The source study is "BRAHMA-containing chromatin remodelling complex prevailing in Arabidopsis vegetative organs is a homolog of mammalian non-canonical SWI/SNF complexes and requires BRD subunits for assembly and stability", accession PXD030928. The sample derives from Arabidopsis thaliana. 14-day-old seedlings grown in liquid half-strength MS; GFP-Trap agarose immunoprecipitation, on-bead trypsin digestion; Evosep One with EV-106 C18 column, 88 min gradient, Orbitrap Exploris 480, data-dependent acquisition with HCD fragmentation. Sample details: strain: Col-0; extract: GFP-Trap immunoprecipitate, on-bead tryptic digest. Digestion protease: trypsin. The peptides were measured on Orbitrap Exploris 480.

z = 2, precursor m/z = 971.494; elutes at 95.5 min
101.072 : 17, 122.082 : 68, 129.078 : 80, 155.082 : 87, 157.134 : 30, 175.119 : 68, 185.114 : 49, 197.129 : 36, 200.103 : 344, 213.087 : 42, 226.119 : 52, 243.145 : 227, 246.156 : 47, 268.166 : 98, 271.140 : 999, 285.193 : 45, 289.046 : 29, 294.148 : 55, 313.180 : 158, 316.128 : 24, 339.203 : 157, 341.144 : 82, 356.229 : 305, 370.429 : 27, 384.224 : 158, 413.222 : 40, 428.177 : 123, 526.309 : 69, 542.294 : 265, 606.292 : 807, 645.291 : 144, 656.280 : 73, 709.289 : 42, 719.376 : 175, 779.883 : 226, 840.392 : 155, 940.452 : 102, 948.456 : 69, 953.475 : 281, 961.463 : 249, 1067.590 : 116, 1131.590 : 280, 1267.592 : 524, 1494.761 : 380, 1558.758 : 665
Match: AGAAIPDQSPAMIIPSQM[Oxidation]K (probable)
PTMs: oxidation on M18
Chemical formula: C83H140N22O27S2
Calculated mass: 1940.9700 Da
Explained intensity: 67%
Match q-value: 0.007
Neutral mass: 1940.973 Da
Order taken from the database: A1-A3, P6-S9, P10-I13, P15-Q17, M18-K19
Interpreted peaks:
101.072 a(2)
200.103 b(3)
213.087 int PD
243.145 a(4)
271.140 b(4)
294.148 y(2)
341.144 int PDQ
356.229 a(5)
384.224 b(5)
413.222 int PAMI
428.177 int PDQS
526.309 int PAMII
542.294 y(5)-CH4SO
606.292 y(5)
719.376 y(6)
779.883 y(14)++
1067.590 y(10)-CH4SO
1131.590 y(10)
1494.761 y(14)-CH4SO
1558.758 y(14)